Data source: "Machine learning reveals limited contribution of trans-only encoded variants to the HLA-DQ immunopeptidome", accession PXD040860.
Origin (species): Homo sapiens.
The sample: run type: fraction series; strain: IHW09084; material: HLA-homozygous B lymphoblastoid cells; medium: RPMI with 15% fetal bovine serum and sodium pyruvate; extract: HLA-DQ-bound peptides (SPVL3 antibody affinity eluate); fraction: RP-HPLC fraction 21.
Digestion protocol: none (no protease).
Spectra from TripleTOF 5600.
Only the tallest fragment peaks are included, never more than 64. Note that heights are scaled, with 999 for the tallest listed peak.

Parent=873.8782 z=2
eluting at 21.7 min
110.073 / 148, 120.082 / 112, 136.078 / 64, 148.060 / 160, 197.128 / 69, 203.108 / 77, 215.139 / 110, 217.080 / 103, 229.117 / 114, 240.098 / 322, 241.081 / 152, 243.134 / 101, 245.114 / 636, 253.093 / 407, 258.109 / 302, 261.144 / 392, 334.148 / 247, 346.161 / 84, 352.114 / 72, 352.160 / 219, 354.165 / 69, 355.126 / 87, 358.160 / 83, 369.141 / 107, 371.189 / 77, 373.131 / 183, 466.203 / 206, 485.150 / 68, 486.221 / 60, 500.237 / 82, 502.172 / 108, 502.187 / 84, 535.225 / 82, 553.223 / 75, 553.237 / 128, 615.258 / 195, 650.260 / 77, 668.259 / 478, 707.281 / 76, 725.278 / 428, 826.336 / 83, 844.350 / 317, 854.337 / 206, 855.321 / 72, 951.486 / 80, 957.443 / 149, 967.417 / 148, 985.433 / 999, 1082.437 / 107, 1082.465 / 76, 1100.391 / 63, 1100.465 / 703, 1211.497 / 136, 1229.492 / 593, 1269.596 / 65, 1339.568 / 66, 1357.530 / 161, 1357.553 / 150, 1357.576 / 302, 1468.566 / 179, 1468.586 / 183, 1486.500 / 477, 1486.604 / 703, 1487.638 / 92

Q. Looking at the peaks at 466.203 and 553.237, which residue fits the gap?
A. Difference 87.034, in line with serine (S) (residue mass 87.032).

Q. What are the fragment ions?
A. y1 +E = 148.060, y2 +L = 261.144, b2 +HD = 253.093, b3 +V = 352.160, b4 +N = 466.203, b5 +S = 553.237, b6 +D = 668.259, b7 +G = 725.278, b9 +FL = 985.433, b10 +D = 1100.465, b11 +E = 1229.492, b11++ = 615.258, b12 +Q = 1357.576, b13 +E = 1486.604, y2-H2O = 243.134, y4-H2O = 500.237, b3-H2O = 334.148, b5-H2O = 535.225, b6-H2O = 650.260, b7-H2O = 707.281, b8-H2O = 854.337, b8-NH3 = 855.321, b9-H2O = 967.417, b10-H2O = 1082.465, b11-H2O = 1211.497, b12-H2O = 1339.568, b13-H2O = 1468.586, a9 = 957.443, internal-LD = 229.117, internal-EQ-H2O = 240.098, internal-EQ = 258.109, internal-LDE = 358.160, internal-QEL = 371.189, internal-LDEQ = 486.221, imm. H = 110.073, imm. F = 120.082

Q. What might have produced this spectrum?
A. HDVNSDGFLDEQELE
Chance of being right: 99%

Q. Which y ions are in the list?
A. y1 and y2.

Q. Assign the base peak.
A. The ion observed at m/z 985.433 is b9. It represents the first 9 residues (HDVNSDGFL), charge 1+.

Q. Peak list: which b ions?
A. b2, b3, b4, b5, b6, b7, b9, b10, b11, b12 and b13.

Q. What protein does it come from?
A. Nucleobindin-2 (NUCB2, P80303), residues 253 to 267.